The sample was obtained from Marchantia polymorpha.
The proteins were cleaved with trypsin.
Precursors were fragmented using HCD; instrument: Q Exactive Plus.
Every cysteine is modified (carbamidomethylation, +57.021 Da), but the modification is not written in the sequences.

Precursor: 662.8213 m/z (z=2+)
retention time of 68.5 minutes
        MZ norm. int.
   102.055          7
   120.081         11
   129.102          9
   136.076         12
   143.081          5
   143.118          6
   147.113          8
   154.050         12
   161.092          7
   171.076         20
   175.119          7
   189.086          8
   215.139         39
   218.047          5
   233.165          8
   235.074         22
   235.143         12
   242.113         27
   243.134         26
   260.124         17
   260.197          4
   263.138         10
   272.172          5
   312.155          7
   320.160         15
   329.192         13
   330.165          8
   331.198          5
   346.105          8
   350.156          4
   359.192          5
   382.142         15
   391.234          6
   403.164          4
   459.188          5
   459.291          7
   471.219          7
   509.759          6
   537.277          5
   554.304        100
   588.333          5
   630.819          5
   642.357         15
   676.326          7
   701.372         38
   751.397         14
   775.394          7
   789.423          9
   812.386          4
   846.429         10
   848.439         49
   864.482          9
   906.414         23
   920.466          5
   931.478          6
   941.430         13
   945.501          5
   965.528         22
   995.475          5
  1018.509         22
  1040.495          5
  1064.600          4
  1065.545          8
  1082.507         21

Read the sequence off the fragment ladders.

The neutral mass calculated from the precursor m/z 662.8213 and charge 2+ is 1323.628 Da.

y series | from C-terminus | start H2O + H+ (19.018):
y1 175.119: +156.101 = R
y2 272.172: +97.053 = P
y3 329.192: +57.020 = G
y5 554.304: +225.112 = a gap (could be P + Q, in either order)
y6 701.372: +147.068 = F
y7 848.439: +147.067 = F
y8 995.475: +147.036 = M(+15.99)
y9 1082.507: +87.032 = S
Going from the last y ion to the whole peptide (MH+): 242.13 = a gap (could be E + L/I, or K + N, in either order)

b-ion ladder, read starting at the N-terminus, from a single proton (1.007):
b2 243.134: +242.127 = a gap (could be E + L/I, or K + N, in either order)
b3 330.165: +87.031 = S

That gives <gap 242.127>SM(ox)FF<gap 225.112>GPR; these steps do not settle the rest.

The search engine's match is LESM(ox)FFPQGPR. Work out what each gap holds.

242.127 = LE (calculated 242.127)
225.112 = PQ (calculated 225.111)
Calculated mass 1323.628 Da; observed 1323.628 Da.

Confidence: very high
Fragment annotation: 102.055 imm E | 120.081 imm F | 175.119 y1 | 215.139 a2 | 235.074 int. SM(ox) | 243.134 b2 | 272.172 y2 | 312.155 b3-H2O | 329.192 y3 | 330.165 b3 | 382.142 int. SM(ox)F | 459.188 b4-H2O | 537.277 y5-NH3 | 554.304 y5 | 630.819 prec-CH4SO^2 | 701.372 y6 | 848.439 y7 | 931.478 y8-CH4SO | 995.475 y8 | 1018.509 y9-CH4SO | 1082.507 y9